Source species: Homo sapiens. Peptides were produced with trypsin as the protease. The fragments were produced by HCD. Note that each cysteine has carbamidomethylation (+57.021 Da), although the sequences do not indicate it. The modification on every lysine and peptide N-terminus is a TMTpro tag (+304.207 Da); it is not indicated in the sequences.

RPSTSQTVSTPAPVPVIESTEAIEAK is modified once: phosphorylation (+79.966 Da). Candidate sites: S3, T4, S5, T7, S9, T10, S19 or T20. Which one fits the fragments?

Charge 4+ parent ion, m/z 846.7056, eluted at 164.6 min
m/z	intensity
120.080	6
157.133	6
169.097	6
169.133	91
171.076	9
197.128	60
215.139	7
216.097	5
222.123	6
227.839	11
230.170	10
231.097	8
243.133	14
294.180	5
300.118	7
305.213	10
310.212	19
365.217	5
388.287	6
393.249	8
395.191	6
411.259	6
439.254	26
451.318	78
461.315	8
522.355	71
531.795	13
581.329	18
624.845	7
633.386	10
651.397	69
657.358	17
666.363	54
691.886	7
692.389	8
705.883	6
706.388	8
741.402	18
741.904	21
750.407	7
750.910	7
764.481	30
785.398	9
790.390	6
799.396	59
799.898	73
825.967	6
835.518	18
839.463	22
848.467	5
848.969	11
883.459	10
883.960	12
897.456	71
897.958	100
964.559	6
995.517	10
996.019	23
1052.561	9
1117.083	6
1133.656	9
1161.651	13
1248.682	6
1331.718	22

Site = T10; peptide = RPSTSQTVST[Phospho]PAPVPVIESTEAIEAK. Evidence: b9++ at 624.845 and b9 at 1248.682. Fits T10. Does not fit S9. Looking at b7++ at 531.795, b8++ at 581.329 and b9++ at 624.845, the match is with T10, not with T7. The assignment to T10 agrees with b7++ at 531.795, b8++ at 581.329 and b9++ at 624.845, while the assignment to S5 does not.

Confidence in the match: confident
Peak assignments:
169.10: internal PA
169.13: internal PV-CO
197.13: internal PV
215.14: internal IE-CO
216.10: internal SQ
231.10: internal TE
243.13: internal IE
294.18: internal PVP
305.21: intact tag
310.21: internal PVI
365.22: b4-NH3++
393.25: internal PVPV
439.25: internal PVIE
451.32: y1
461.32: b1
522.36: y2
531.80: b7++
581.33: b8++
624.85: b9++
633.39: y3-H2O
651.40: y3
666.36: b10-H3PO4++
750.41: b12-H3PO4++
750.91: b12-H3PO4++ 13C
764.48: y4
790.39: b12-H2O++
799.40: b12++
799.90: b12++ 13C
835.52: y5
848.47: b14-H3PO4++
848.97: b14-H3PO4++ 13C
897.46: b14++
897.96: b14++ 13C
964.56: y6
995.52: b16++
996.02: b16++ 13C
1133.66: a8
1161.65: b8
1248.68: b9
1331.72: b10-H3PO4